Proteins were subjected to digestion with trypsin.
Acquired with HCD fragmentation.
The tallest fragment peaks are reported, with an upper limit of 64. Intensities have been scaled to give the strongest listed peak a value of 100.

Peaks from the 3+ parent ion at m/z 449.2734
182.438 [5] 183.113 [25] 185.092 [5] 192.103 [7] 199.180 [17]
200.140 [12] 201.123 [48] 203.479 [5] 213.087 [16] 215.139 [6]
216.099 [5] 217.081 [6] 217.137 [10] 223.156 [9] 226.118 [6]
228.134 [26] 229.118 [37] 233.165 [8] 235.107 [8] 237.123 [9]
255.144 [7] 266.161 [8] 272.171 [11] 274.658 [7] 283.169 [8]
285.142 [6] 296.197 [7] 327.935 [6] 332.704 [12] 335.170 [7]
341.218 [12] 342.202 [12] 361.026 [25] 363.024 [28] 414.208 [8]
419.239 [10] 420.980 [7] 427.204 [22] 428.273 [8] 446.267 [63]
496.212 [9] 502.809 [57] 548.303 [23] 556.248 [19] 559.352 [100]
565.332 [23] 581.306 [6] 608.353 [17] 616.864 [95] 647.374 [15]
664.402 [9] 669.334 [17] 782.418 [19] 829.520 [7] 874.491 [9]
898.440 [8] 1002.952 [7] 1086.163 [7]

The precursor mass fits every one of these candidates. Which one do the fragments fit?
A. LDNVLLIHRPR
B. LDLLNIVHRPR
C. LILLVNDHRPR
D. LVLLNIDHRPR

Choice B (LDLLNIVHRPR). The matched b and y ions number 7 for A, 12 for B, 5 for C and 5 for D.

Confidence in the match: 99%
Ions assigned: y9++ = 559.352 | y10++ = 616.864 | y7++ = 446.267 | y8++ = 502.809 | a2 = 201.123 | b2 = 229.118 | internal-LN = 228.134 | y4 = 565.332 | y4-NH3 = 548.303 | y10-NH3++ = 608.353 | y5-NH3 = 647.374 | b3 = 342.202 | internal-LLN = 341.218 | internal-LN-CO = 200.140 | y5++ = 332.704 | y2 = 272.171 | y5 = 664.402 | y4++ = 283.169 | y3 = 428.273 | y4-NH3++ = 274.658 | y2-NH3 = 255.144